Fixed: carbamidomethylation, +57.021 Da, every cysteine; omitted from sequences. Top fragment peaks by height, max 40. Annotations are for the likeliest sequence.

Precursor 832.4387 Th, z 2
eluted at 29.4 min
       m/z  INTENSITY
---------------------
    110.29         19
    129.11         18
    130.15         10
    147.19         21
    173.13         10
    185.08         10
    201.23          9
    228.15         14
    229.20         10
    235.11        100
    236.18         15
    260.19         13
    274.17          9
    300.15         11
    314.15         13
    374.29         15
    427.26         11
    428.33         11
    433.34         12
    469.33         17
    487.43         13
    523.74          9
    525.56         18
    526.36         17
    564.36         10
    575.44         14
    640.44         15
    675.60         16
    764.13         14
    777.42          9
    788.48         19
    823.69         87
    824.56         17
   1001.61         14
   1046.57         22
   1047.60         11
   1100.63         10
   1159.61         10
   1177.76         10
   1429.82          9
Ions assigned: 147.19 is y1 | 260.19 is y2 | 374.29 is y3 | 487.43 is y4 | 788.48 is y7 | 1001.61 is y9 | 1100.63 is y10 | 1429.82 is y13 | 764.13 is y14 2+ | 235.11 is b2 | 564.36 is b5 | 777.42 is b7 | 129.11 is y1-H2O | 469.33 is y4-H2O | 433.34 is b4-H2O | 1159.61 is b11-H2O | 823.69 is precursor-H2O 2+
Candidate peptides:
* HPSEIVNVGDEINIK, very high
Modified residues: none; Molecular formula: C72H118N20O25; Theoretical neutral mass: 1662.8577 Da; Intensity explained: 57%; Backbone bonds with an ion: 10 of 14; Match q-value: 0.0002; Neutral mass: 1662.863 Da

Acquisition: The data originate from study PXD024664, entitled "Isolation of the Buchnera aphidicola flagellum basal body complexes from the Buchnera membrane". This sample is of Buchnera aphidicola str. APS (Acyrthosiphon pisum) origin. The sample: strain: APS (symbiont of Acyrthosiphon pisum); material: Buchnera cells isolated from pea aphids; host: Acyrthosiphon pisum line LSR1, 4th instar. Digestion of the proteins employed trypsin. Spectra were acquired on Orbitrap Fusion. Fragment masses are of low resolution, good to about 0.5 m/z.